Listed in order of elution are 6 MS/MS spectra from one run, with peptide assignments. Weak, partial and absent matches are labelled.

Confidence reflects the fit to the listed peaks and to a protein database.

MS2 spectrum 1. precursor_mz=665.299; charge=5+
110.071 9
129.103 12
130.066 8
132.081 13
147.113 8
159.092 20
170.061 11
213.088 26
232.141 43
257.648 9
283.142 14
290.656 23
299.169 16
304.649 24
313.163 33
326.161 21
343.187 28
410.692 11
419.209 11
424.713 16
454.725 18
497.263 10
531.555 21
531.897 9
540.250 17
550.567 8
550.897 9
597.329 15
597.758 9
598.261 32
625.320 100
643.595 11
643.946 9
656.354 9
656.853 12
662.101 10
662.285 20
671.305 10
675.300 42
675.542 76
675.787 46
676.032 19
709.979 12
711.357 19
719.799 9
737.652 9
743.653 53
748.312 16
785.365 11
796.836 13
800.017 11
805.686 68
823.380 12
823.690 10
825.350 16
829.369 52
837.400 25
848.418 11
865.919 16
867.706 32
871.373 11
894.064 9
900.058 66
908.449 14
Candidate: WRPGQPDAWTNH[+57.0215]GLGPGDEDC[+57.0215]AHLHNDGR
Estimated probability: 0.65
Identified fragments: H immonium 110.071, W immonium 159.092, int PD 213.088, y2 232.141, int PGQ 283.142, b5-NH3²⁺ 304.649, b5²⁺ 313.163, b2-NH3 326.161, b2 343.187, b7-NH3²⁺ 410.692, b7²⁺ 419.209, y7²⁺ 424.713, b8²⁺ 454.725, b4 497.263, y14³⁺ 531.555, y9²⁺ 540.250, y15³⁺ 550.567, y15³⁺ 13C 550.897, a5 597.329, y10²⁺ 597.758, y5 598.261, b5 625.320, y11²⁺ 662.285, y19³⁺ 709.979, y6 711.357, y12²⁺ 719.799, y20³⁺ 743.653, y13²⁺ 748.312, y14²⁺ 796.836, y21³⁺ 805.686, y15²⁺ 825.350, y22³⁺ 829.369, b7 837.400, y7 848.418, b15²⁺ 865.919, y23³⁺ 867.706, b23³⁺ 871.373, y24³⁺ 900.058, b8 908.449

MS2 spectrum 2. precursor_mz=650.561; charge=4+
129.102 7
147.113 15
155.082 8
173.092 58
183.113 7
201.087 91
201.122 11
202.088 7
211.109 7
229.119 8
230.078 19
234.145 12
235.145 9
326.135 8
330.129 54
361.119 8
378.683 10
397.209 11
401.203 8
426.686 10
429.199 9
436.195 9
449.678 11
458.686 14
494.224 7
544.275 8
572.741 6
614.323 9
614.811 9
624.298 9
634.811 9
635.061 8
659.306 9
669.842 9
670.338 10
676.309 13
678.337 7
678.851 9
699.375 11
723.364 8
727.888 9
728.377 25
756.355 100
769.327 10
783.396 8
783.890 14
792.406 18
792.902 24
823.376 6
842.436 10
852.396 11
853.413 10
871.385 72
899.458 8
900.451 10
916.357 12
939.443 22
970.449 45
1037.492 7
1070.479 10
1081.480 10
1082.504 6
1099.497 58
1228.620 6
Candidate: TWHESQM[+15.9949]VEVQTQVSHN[+0.9840]TEALK
Estimated probability: 0.55
Close rivals: TWHESQM[+15.9949]VEVQTQ[+0.9840]VSHNTEALK - 0.15
The fragments leave the site open.
Identified fragments, assuming the first: y1-H2O 129.102, y1 147.113, b7-H2O²⁺ 449.678, b7²⁺ 458.686, b9²⁺ 572.741, y11²⁺ 614.811, y12-H2O²⁺ 669.842, y12-NH3²⁺ 670.338, y12²⁺ 678.851, y13²⁺ 728.377, b6 769.327, y14-H2O²⁺ 783.890, y14²⁺ 792.902, y15²⁺ 842.436, y8 900.451, b7 916.357, b18²⁺ 1070.479, y11 1228.620

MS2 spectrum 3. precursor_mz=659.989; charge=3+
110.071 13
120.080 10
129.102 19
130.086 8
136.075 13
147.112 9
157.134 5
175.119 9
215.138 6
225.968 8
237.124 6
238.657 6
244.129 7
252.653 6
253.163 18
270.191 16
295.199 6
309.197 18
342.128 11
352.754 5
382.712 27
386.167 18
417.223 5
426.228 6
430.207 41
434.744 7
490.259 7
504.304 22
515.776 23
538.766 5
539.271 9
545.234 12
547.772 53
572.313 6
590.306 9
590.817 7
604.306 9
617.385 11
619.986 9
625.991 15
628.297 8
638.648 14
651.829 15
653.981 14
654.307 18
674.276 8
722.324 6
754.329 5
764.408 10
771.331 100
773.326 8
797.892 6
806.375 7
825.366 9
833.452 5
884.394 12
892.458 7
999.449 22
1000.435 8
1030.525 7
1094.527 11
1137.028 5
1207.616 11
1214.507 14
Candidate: LRPHLM[+15.9949]SQDIPEDWD[-18.0106]K
Estimated probability: 0.85
Calculated monoisotopic mass: 1976.9414 Da
Identified fragments: H immonium 110.071, y1-H2O 129.102, y1-NH3 130.086, y1 147.112, b3-H2O²⁺ 175.119, y2 244.129, b4²⁺ 252.653, b2-NH3 253.163, b2 270.191, b5²⁺ 309.197, int PED 342.128, b6²⁺ 382.712, y6²⁺ 386.167, b7-H2O²⁺ 417.223, b7²⁺ 426.228, y3 430.207, b8²⁺ 490.259, b4 504.304, b9-H2O²⁺ 538.766, y4 545.234, b9²⁺ 547.772, b10²⁺ 604.306, b5 617.385, prec-CH4SO³⁺ 638.648, prec-H2O³⁺ 653.981, prec-NH3³⁺ 654.307, y5 674.276, y6 771.331, b7-H2O 833.452, y8 999.449, b9 1094.527, b10 1207.616

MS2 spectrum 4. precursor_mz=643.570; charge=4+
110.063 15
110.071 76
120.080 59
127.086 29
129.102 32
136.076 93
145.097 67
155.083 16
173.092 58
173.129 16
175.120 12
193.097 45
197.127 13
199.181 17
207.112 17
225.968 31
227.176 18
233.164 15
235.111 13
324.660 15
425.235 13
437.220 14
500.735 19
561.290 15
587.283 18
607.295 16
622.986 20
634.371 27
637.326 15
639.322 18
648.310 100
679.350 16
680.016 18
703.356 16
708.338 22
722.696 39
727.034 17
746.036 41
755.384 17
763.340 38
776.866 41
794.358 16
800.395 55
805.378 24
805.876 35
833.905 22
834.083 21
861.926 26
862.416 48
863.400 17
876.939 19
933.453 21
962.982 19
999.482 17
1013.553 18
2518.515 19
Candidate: ATYAELSILH[+57.0215]SDTLHVDPDNFR
Estimated probability: 0.50
Close rivals: ATYAE[+57.0215]LSILHSDTLHVDPDNFR - 0.25
The fragments leave the site open.
Identified fragments, assuming the first: H immonium 110.071, F immonium 120.080, Y immonium 136.076, a2 145.097, b2-H2O 155.083, b2 173.092, y1 175.120, int IL-CO 199.181, int YA-CO 207.112, int IL 227.176, int YA 235.111, y5²⁺ 324.660, y10²⁺ 607.295, prec-NH3⁴⁺ 639.322, y5 648.310, y17³⁺ 679.350, y12²⁺ 708.338, y19³⁺ 746.036, y6 763.340, y20³⁺ 800.395, y13²⁺ 805.378, y13²⁺ 13C 805.876, y21³⁺ 834.083, y14²⁺ 861.926, y7 862.416, y8 999.482

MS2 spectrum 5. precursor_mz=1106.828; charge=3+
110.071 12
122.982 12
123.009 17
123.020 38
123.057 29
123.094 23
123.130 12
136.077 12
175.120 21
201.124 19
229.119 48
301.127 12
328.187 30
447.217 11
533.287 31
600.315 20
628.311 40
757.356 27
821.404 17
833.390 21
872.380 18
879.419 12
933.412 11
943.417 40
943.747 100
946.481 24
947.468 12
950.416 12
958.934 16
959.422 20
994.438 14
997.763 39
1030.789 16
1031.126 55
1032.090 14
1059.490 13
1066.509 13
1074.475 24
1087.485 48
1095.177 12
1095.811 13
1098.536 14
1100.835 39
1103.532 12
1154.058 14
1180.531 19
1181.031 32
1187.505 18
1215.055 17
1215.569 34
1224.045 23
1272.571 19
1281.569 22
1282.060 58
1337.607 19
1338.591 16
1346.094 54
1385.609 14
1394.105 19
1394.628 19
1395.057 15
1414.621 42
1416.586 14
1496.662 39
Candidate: VEVYHEDSWGTVC[+57.0215]DDH[+57.0215]WSIINADVVC[+57.0215]R
Estimated probability: 0.60
Close rivals: VEVYHEDSWGTVC[+57.0215]DD[+57.0215]HWSIINADVVC[+57.0215]R - 0.10
The fragments leave the site open.
Identified fragments, assuming the first: H immonium 110.071, Y immonium 136.077, y1 175.120, a2 201.124, b2 229.119, b3 328.187, y4 533.287, a5 600.315, b5 628.311, b6 757.356, y13²⁺ 821.404, y7 833.390, b7 872.380, y8 946.481, y15-NH3²⁺ 950.416, y15²⁺ 958.934, b8 959.422, y24³⁺ 997.763, y25³⁺ 1030.789, y25³⁺ 13C 1031.126, y18²⁺ 1087.485, prec-H2O³⁺ 1100.835, y19²⁺ 1180.531, y19²⁺ 13C 1181.031, y20-H2O²⁺ 1215.055, y20²⁺ 1224.045, y21-H2O²⁺ 1272.571, y21²⁺ 1281.569, y22²⁺ 1346.094, y23²⁺ 1414.621

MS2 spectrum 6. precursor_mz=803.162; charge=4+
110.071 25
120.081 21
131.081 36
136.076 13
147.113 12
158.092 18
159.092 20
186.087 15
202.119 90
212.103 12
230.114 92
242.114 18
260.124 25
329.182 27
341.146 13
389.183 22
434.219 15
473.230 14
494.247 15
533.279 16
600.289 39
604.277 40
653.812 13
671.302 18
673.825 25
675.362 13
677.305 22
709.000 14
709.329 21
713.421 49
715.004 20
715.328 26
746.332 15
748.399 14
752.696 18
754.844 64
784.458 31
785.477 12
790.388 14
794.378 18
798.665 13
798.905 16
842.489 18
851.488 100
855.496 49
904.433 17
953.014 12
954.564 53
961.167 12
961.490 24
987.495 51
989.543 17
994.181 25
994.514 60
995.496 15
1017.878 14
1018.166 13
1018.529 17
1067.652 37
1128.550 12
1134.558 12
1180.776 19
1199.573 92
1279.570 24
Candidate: [+57.0215]-TAVIDHHNFDVSDPGEHTLIVAAPENLLK
Estimated probability: 0.30
Identified fragments: H immonium 110.071, F immonium 120.081, a1 131.081, y1 147.113, a2 202.119, b2-H2O 212.103, b2 230.114, b3 329.182, int PEN 341.146, b8²⁺ 473.230, b10²⁺ 604.277, b11²⁺ 653.812, b18³⁺ 677.305, y6 713.421, b19³⁺ 715.004, b13-NH3²⁺ 746.332, b20³⁺ 752.696, b13²⁺ 754.844, y7 784.458, prec-H2O⁴⁺ 798.665, prec-NH3⁴⁺ 798.905, y16²⁺ 851.488, y8 855.496, y9 954.564, y26³⁺ 961.167, y27³⁺ 994.181, y27³⁺ 13C 994.514, y10 1067.652, b20²⁺ 1128.550

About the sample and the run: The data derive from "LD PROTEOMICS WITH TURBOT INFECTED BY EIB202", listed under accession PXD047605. The sample comes from Scophthalmus maximus. Experimental condition: material: liver lipid droplets; time: 48 hours post-injection; treatment: PBS injection (control). Digestion enzyme: trypsin. Fragmentation by HCD; spectra measured on Q Exactive HF.